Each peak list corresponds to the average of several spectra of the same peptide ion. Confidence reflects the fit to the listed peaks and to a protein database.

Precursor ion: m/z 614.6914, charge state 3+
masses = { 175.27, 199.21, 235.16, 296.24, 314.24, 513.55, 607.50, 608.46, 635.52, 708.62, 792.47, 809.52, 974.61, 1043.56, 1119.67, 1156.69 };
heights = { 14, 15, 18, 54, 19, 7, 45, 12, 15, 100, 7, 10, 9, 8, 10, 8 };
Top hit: LSLLPQAQQQQPHIIK
Certainty: 90%
Not ruled out: none in contention
Modified residues: none | Chemical formula: C83H140N24O23 | Theoretical neutral mass: 1841.0523 Da | Explained intensity: 75% | Order not shown by the fragments: L1-L3, P5-A7, P12-K16
Peaks accounted for: 296.24 is b3-H2O, 314.24 is b3, 607.50 is y5, 608.46 is y5 13C, 635.52 is b6-NH3, 708.62 is y12++, 974.61 is y8-NH3, 1119.67 is y9

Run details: Origin (species): Zea mays. The fragments were produced by HCD. MS2 resolution: low (0.5 m/z tolerance).